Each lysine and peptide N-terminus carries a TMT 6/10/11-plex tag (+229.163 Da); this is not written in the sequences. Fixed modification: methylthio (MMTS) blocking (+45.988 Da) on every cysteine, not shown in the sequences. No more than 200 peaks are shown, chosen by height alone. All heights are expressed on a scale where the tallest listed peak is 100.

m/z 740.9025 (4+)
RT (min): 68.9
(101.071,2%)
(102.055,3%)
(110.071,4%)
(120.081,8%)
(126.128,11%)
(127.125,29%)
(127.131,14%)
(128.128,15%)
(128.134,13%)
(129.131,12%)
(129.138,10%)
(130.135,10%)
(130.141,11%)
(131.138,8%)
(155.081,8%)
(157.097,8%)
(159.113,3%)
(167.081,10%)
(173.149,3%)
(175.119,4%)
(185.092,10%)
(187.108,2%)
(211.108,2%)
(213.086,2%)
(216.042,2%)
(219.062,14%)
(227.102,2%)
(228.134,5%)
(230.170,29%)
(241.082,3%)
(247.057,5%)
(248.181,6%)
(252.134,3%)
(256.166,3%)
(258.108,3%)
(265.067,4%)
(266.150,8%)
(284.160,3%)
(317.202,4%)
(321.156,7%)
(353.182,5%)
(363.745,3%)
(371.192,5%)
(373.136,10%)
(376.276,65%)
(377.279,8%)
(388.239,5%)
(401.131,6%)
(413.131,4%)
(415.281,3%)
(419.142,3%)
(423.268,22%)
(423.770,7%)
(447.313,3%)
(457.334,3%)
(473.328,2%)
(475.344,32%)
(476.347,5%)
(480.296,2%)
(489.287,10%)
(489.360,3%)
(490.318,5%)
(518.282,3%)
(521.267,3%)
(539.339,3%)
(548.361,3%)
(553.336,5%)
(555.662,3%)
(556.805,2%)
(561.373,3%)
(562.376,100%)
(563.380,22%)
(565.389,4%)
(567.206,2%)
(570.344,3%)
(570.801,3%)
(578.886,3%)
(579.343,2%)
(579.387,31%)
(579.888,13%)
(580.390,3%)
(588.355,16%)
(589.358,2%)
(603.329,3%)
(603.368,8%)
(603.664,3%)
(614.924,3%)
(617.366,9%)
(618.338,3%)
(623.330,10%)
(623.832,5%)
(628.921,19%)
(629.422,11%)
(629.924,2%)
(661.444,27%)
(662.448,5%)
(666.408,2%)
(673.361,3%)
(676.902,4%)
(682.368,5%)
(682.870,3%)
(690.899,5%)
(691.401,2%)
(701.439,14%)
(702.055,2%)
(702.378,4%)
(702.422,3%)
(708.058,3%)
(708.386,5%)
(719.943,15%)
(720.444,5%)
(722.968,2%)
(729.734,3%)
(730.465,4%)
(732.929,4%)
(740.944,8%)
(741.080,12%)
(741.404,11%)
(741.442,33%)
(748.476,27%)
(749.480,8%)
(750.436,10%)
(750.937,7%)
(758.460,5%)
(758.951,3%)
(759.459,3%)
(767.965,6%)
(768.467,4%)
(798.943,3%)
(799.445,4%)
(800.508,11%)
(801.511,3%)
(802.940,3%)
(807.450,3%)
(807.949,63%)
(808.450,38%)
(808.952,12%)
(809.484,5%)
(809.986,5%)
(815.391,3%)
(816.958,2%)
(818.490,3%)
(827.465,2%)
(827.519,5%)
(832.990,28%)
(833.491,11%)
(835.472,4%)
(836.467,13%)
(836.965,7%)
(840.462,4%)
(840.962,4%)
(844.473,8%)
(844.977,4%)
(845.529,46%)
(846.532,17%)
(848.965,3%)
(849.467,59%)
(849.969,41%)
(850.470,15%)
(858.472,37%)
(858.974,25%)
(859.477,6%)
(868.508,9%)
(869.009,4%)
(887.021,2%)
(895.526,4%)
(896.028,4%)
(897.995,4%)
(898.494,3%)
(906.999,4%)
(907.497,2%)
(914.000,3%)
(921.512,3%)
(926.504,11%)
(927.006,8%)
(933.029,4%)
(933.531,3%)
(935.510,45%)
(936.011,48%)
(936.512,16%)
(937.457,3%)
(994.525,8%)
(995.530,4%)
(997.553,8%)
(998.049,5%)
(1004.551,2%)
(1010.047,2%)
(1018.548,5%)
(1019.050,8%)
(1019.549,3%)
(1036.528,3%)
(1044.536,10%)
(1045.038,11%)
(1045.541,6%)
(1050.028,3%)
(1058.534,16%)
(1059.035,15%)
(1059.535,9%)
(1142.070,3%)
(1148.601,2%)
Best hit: SATVLVKVY[+79.9663]DTPGPCPSVSVK
ID confidence: good
Close rivals: n/a
Modifications: phosphorylation on Y9 | Monoisotopic mass: 2959.5772 Da | Precursor error: +1.2 ppm | Explained intensity: 71% | Bond coverage: 20 of 20 | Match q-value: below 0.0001 | Protein match: Titin (Ttn, A2ASS6) | Residues: 31316-31336 | Species: Mus musculus | Stretches of unproven order: none
What each peak is: 376.276 y1 | 475.344 y2 | 562.376 y3 | 661.444 y4 | 748.476 y5 | 845.529 y6 | 423.268 y6^2+ | 994.525 y7 | 1148.601 y9 | 623.330 y10^2+ | 317.202 b1 | 388.239 b2 | 489.287 b3 | 588.355 b4 | 701.439 b5 | 800.508 b6 | 579.387 b7^2+ | 628.921 b8^2+ | 750.436 b9^2+ | 807.949 b10^2+ | 858.472 b11^2+ | 906.999 b12^2+ | 935.510 b13^2+ | 1058.534 b15^2+ | 457.334 y2-18 | 730.465 y5-18 | 827.519 y6-18 | 570.344 b4-18 | 798.943 b10-18^2+ | 849.467 b11-18^2+ | 897.995 b12-18^2+ | 926.504 b13-18^2+ | 1050.028 b15-17^2+ | 1142.070 b17-17^2+ | 155.081 int. PG | 157.097 int. PS-28 | 159.113 int. SV-28 | 167.081 int. PS-18 | 185.092 int. PS | 187.108 int. SV | 219.062 int. PC-28 | 247.057 int. PC | 252.134 int. PGP | 266.150 int. PSV-18 | 284.160 int. PSV | 353.182 int. TPGP | 371.192 int. PSVS | 401.131 int. PGPC | 815.391 int. KVY[+79.9663]D | 216.042 immonium Y(ph) | 230.170 intact tag | 126.128 tag reporter | 127.125 tag reporter | 127.131 tag reporter | 128.128 tag reporter | 128.134 tag reporter | 129.131 tag reporter | 129.138 tag reporter | 130.135 tag reporter | 130.141 tag reporter | 131.138 tag reporter | 377.279 y1 iso1 | 423.770 y6^2+ iso1 | 476.347 y2 iso1 | 563.380 y3 iso1 | 579.888 b7^2+ iso1 | 580.390 b7^2+ iso2 | 589.358 b4 iso1 | 623.832 y10^2+ iso1 | 629.422 b8^2+ iso1 | 629.924 b8^2+ iso2 | 662.448 y4 iso1 | 749.480 y5 iso1 | 750.937 b9^2+ iso1 | 799.445 b10-18^2+ iso1 | 801.511 b6 iso1 | 808.450 b10^2+ iso1 | 808.952 b10^2+ iso2 | 846.532 y6 iso1 | 849.969 b11-18^2+ iso1 | 850.470 b11-18^2+ iso2 | 858.974 b11^2+ iso1 | 859.477 b11^2+ iso2 | 898.494 b12-18^2+ iso1 | 907.497 b12^2+ iso1 | 927.006 b13-18^2+ iso1 | 936.011 b13^2+ iso1 | 936.512 b13^2+ iso2 | 995.530 y7 iso1 | 1059.035 b15^2+ iso1 | 1059.535 b15^2+ iso2

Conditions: The sample derives from Mus musculus. The sample: strain: C57BL/6J; material: quadriceps muscle; extract: TiO2 phosphopeptide enrichment (acetyl-lysine flow-through); sex: male; mixed groups: young, aged, aged + Corylin, pooled reference. enzyme=trypsin. MS used: Orbitrap Fusion Lumos.